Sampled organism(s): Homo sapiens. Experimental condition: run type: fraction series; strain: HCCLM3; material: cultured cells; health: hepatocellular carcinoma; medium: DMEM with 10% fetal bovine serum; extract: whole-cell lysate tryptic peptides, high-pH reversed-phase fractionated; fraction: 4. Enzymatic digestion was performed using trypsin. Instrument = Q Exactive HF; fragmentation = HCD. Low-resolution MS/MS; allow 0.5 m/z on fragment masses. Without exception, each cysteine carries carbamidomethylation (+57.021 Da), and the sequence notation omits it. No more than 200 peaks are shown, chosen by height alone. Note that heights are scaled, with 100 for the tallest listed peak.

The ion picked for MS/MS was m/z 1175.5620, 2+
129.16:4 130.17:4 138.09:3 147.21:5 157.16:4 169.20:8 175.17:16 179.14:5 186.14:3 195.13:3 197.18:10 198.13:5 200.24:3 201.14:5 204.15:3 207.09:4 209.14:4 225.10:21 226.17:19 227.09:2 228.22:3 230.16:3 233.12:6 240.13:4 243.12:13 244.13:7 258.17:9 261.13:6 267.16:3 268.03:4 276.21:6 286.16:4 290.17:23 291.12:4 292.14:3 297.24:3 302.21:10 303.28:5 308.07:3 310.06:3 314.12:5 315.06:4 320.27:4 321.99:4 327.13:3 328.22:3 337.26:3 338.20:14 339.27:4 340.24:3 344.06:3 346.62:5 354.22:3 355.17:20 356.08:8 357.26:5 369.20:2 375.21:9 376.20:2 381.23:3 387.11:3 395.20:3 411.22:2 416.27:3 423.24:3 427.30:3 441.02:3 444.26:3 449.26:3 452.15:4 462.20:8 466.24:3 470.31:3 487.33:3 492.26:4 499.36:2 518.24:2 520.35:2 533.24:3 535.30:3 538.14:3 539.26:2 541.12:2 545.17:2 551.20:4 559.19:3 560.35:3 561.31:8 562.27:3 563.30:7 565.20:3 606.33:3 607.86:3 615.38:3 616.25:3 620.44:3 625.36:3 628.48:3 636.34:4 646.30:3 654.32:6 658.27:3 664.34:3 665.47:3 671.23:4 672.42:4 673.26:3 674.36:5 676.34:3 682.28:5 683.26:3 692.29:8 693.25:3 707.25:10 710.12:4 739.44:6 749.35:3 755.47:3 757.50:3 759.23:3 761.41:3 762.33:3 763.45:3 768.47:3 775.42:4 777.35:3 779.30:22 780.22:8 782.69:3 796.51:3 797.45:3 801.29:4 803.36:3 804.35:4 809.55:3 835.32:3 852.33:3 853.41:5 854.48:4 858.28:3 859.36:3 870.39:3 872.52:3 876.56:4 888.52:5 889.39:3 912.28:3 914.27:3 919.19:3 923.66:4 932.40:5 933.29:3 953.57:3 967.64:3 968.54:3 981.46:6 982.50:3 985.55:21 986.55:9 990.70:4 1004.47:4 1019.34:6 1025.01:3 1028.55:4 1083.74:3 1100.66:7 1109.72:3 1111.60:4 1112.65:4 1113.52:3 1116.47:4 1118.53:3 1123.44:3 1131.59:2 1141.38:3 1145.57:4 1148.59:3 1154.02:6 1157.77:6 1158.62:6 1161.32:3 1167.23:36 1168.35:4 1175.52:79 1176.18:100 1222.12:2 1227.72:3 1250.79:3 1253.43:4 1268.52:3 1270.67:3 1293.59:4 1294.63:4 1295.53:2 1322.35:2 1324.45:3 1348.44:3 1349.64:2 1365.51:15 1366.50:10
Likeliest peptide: NQALNTDNYGHDLASVQALQR and a sodium ion in place of a proton (+21.982 Da), position not fixed by the fragments
Assignment confidence: 90%
Peak assignments: y1 (175.17); y3 (416.27); y4 (487.33); y5 (615.38); y8 (872.52); y9 (985.55); y10 (1100.66); y12 (1294.63); y20++ (1118.53); b2 (243.12); b3 (314.12); b4 (427.30); b5 (541.12); b7 (779.30); b12 (1365.51); y4-NH3 (470.31); y9-H2O (967.64); y9-NH3 (968.54); b2-H2O (225.10); b6-NH3 (625.36); b7-H2O (761.41); b7-NH3 (762.33); b12-NH3 (1348.44); b7 isotope (780.22); y9 isotope (986.55); y12 isotope (1295.53); b12 isotope (1366.50)